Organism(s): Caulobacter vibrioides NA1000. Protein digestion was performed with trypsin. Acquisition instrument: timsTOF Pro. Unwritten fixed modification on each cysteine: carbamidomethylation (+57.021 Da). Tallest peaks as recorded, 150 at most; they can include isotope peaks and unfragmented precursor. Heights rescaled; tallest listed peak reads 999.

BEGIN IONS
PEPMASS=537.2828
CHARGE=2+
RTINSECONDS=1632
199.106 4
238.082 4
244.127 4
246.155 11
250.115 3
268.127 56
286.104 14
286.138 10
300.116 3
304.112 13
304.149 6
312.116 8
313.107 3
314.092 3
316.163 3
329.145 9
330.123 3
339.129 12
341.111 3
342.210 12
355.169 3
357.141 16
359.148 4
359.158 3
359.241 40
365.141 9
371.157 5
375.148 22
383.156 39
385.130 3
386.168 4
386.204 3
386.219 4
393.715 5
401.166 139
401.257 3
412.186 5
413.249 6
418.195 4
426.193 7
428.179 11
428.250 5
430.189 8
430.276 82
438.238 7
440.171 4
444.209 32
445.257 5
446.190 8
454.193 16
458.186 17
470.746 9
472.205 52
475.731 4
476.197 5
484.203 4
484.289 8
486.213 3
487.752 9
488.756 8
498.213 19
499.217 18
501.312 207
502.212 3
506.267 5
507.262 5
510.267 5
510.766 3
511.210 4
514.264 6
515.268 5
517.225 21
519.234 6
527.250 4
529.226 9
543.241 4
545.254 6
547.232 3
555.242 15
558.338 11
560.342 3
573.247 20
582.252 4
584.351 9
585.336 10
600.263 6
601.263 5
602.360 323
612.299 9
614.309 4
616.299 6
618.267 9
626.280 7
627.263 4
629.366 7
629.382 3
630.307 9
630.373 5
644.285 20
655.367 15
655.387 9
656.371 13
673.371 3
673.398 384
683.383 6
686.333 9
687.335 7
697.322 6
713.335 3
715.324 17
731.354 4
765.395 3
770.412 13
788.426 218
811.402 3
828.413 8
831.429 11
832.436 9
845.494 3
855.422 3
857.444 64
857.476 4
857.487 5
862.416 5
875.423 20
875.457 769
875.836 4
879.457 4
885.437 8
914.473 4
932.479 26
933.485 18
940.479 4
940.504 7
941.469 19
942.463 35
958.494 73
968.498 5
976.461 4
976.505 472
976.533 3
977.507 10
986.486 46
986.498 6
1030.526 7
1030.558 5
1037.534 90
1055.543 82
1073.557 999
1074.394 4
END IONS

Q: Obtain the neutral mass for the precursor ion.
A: Subtract 1.00728 from the m/z and multiply the result by 2: 1072.551 Da.

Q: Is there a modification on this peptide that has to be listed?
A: No modifications to list.

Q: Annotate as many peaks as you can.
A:
- 246.155: y2
- 359.241: y3
- 430.276: y4
- 501.312: y5
- 602.360: y6
- 673.398: y7
- 788.426: y8
- 875.457: y9
- 976.505: y10
- 199.106: b2
- 286.138: b3
- 401.166: b4
- 472.205: b5
- 573.247: b6
- 644.285: b7
- 715.324: b8
- 828.413: b9
- 342.210: y3-17
- 413.249: y4-17
- 484.289: y5-17
- 584.351: y6-18
- 585.336: y6-17
- 655.387: y7-18
- 770.412: y8-18
- 386.204: y8-17^2
- 857.444: y9-18
- 958.494: y10-18
- 268.127: b3-18
- 383.156: b4-18
- 454.193: b5-18
- 555.242: b6-18
- 626.280: b7-18
- 444.209: a5
- 545.254: a6
- 687.335: a8
- 1073.557: p
- 244.127: internal ATA
- 286.104: internal TSD-18
- 304.112: internal TSD
- 359.158: internal DATA
- 375.148: internal TSDA
- 977.507: y10 isotope

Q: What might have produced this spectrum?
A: PTSDATAALAR - 99%

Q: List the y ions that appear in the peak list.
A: y2, y3, y4, y5, y6, y7, y8, y9 and y10.

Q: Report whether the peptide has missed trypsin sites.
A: No missed cleavages.

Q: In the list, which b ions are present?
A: b2, b3, b4, b5, b6, b7, b8 and b9.